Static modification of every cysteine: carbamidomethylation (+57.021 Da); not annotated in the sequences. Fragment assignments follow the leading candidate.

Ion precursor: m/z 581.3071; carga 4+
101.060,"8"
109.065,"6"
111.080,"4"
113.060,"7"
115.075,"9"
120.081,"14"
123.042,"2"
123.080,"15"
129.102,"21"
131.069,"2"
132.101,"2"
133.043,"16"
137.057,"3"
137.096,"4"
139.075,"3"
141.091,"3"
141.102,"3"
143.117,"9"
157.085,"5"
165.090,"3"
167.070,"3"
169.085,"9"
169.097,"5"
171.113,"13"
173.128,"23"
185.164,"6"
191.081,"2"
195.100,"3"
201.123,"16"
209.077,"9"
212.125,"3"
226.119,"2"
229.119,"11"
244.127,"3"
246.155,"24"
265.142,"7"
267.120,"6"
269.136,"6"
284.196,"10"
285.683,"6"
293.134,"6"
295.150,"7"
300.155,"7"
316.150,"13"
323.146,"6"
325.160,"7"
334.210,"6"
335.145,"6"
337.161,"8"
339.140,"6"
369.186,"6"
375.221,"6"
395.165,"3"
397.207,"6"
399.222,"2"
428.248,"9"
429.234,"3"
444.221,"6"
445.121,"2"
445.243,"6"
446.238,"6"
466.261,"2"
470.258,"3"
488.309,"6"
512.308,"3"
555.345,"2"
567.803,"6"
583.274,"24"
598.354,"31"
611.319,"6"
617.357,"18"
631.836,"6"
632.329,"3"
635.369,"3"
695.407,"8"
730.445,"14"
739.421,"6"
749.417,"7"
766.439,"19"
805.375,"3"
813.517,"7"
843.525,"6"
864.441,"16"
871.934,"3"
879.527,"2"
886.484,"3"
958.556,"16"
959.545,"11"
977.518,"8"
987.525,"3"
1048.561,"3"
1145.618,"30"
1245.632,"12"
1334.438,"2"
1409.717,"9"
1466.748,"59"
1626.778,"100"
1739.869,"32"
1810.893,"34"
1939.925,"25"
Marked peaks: y2 +AR at 246.155; y5 +HLD at 611.319; y6 +K at 739.421; y7 +F at 886.484; y8 +T at 987.525; y9++ +F at 567.803; y10++ +Q at 631.836; y11 +F at 1409.717; y12 +G at 1466.748; y13 +C at 1626.778; y14 +L at 1739.869; y15 +A at 1810.893; y16 +E at 1939.925; b2 +IG at 171.113; b3 +L at 284.196; b5 +VE at 512.308; y10-NH3 at 1245.632; y13-NH3++ at 805.375; a2 at 143.117; internal VEA at 300.155; internal GLVE at 399.222; imm F at 120.081; imm C(cam) at 133.043
Candidate: IGLVEALCGFQFTFKHLDAR
How sure: very high
Runners-up: nothing close
Mods: only the fixed ones | Calculated monoisotopic mass: 2321.1991 Da | Precursor mass error: +0.1 ppm | Cleavages seen: 15 of 19 | Species: Mus musculus | Stretches of unproven order: I1-G2, H16-D18, A19-R20

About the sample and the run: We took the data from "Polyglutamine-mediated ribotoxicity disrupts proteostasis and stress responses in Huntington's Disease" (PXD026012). Species listed for the study: Homo sapiens and Mus musculus. Conditions of this sample: method: HCD, Orbitrap MS/MS peak list (MaxQuant). Protease: trypsin. Where isotope peaks gave a fragment's charge, it was converted to its singly charged m/z.